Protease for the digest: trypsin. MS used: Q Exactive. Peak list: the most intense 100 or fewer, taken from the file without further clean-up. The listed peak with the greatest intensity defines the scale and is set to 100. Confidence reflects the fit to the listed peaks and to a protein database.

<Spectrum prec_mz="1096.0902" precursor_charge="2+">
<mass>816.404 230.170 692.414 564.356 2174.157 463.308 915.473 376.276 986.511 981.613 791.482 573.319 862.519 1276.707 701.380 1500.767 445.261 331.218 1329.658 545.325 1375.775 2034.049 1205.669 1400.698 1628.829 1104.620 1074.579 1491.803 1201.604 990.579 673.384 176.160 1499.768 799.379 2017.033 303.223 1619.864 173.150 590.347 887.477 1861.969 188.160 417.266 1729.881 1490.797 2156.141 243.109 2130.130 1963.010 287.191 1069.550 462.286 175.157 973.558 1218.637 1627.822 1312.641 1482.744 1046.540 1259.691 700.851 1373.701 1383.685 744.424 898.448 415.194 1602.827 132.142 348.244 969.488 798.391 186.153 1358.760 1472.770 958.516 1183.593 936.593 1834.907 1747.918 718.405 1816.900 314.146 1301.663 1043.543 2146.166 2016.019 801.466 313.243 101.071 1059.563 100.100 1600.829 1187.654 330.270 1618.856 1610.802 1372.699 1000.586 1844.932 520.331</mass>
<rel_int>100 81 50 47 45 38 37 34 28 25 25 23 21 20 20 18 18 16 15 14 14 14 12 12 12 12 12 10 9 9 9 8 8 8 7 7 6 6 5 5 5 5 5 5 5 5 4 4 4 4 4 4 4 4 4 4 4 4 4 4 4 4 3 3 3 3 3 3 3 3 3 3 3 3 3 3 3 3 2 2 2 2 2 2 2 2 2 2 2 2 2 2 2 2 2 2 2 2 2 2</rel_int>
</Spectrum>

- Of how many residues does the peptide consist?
  Number of residues: 16.

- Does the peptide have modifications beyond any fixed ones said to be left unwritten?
  Yes - a TMT 6/10/11-plex tag on the N-terminus and a TMT 6/10/11-plex tag on K16.

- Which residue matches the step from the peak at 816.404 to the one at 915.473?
  The residue mass of valine (V) is 99.068, which matches the gap of 99.069.

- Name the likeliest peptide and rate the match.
    [+229.1629]-TNQQDVATNQAVQTSK[+229.1629], 99%

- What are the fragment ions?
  [(101.07, "imm(Q)"), (230.17, "tag ion"), (243.11, "int NQ"), (303.22, "a1"), (314.15, "int NQA"), (331.22, "b1"), (376.28, "y1"), (415.19, "int ATNQ"), (417.27, "a2"), (445.26, "b2"), (463.31, "y2"), (545.33, "a3"), (564.36, "y3"), (573.32, "b3"), (673.38, "a4"), (692.41, "y4"), (701.38, "b4"), (791.48, "y5"), (798.39, "b5-H2O"), (799.38, "b5-NH3"), (816.40, "b5"), (862.52, "y6"), (887.48, "a6"), (898.45, "b6-NH3"), (915.47, "b6"), (958.52, "a7"), (969.49, "b7-NH3"), (973.56, "y7-NH3"), (986.51, "b7"), (990.58, "y7"), (1069.55, "b8-H2O"), (1104.62, "y8"), (1183.59, "b9-H2O"), (1187.65, "y9-H2O"), (1201.60, "b9"), (1205.67, "y9"), (1259.69, "y10-NH3"), (1276.71, "y10"), (1301.66, "a10"), (1312.64, "b10-NH3"), (1329.66, "b10"), (1372.70, "a11"), (1375.78, "y11"), (1400.70, "b11"), (1482.74, "b12-NH3"), (1490.80, "y12"), (1499.77, "b12"), (1610.80, "b13-NH3"), (1618.86, "y13"), (1627.82, "b13"), (1729.88, "y14-NH3")]

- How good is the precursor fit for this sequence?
  +0.6 ppm, based on a calculated m/z of 1096.0896.

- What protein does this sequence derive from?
  SpoIIIE family cell division protein (sftA, A0AB72YSG8), residues 790 to 805; it is shared, with other genes numbering 8.

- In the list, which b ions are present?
  b1, b2, b3, b4, b5, b6, b7, b9, b10, b11, b12 and b13.